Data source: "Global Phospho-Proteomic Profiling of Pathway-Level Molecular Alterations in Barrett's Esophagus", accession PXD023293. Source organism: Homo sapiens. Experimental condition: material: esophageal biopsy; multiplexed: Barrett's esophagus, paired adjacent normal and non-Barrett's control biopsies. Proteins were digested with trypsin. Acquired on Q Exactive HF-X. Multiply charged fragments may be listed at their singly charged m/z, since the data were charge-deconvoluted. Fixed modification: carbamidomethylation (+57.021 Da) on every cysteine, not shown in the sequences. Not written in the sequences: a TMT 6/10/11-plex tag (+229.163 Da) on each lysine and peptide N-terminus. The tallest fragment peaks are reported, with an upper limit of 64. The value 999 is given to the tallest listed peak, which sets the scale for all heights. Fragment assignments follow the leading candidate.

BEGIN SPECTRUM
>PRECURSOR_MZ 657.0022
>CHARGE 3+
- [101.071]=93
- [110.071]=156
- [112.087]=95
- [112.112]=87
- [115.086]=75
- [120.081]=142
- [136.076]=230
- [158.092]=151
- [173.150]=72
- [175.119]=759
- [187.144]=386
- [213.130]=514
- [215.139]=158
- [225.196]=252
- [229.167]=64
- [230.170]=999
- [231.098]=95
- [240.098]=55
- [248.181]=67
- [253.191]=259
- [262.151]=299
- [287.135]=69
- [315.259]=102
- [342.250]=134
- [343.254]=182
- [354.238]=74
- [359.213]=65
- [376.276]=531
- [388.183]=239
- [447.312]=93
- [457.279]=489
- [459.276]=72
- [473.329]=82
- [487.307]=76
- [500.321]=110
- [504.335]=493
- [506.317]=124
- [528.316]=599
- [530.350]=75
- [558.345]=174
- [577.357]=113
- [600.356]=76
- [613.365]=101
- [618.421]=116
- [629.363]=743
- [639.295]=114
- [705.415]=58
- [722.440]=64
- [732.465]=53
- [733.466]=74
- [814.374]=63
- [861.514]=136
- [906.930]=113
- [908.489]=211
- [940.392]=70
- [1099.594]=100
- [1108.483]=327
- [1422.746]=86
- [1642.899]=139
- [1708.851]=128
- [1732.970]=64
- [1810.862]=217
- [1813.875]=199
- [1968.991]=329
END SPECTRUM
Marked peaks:
230.170 intact tag
175.119 y1
1968.991 parent
1108.483 y10
262.151 y2
136.076 immonium Y
343.254 b1
158.092 y1-NH3
120.081 immonium F
861.514 b5
506.317 b2
577.357 b3
315.259 a1
112.087 immonium R-NH3
101.071 immonium Q
940.392 y8
705.415 b4
Call: LYAQRPAGFGCQESR, 0.99
Calculated mass: 1967.9839 Da
Share of listed intensity explained: 34%
Cleavages seen: 8 of 14
Organism: Homo sapiens
Precursor neutral mass: 1967.985 Da